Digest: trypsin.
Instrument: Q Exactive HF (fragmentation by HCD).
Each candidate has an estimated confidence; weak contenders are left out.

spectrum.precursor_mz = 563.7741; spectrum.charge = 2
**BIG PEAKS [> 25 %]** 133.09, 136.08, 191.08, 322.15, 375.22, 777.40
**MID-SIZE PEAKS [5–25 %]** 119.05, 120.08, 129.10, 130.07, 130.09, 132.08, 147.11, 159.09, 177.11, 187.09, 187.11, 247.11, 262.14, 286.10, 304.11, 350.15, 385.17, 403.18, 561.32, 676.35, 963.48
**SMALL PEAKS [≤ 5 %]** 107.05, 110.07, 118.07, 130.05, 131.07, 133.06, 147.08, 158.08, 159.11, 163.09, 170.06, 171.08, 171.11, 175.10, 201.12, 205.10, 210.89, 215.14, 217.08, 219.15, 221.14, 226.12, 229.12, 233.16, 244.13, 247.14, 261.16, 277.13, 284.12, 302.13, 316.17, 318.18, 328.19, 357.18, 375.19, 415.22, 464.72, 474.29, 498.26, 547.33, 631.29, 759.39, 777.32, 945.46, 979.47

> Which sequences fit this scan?
YWTDSVLDK
Certainty: high, 99%

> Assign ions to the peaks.
y1-18 129.10, y1-17 130.09, imm(Y) 136.08, y1 147.11, imm(W) 159.09, int(SV-28) 159.11, int(SV) 187.11, int(LD-28) 201.12, int(TD) 217.08, int(LD) 229.12, y2-18 244.13, y2 262.14, int(DSV-18) 284.12, int(TDS-18) 286.10, int(DSV) 302.13, int(TDS) 304.11, a2 322.15, int(VLD) 328.19, b2 350.15, y3 375.22, int(TDSV) 403.18, int(DSVL) 415.22, y4 474.29, y5 561.32, y6 676.35, y7-18 759.39, y7 777.40, y8-18 945.46, y8 963.48

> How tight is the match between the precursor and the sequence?
Theory gives m/z 563.7744; the error is then -0.5 ppm.

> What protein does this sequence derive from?
Nidogen-2 (NID2, Q14112), residues 1201 to 1209.

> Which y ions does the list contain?
y1, y2, y3, y4, y5, y6, y7 and y8.

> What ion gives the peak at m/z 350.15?
That peak, m/z 350.15, is b2: the first 2 residues (YW), charge 1+.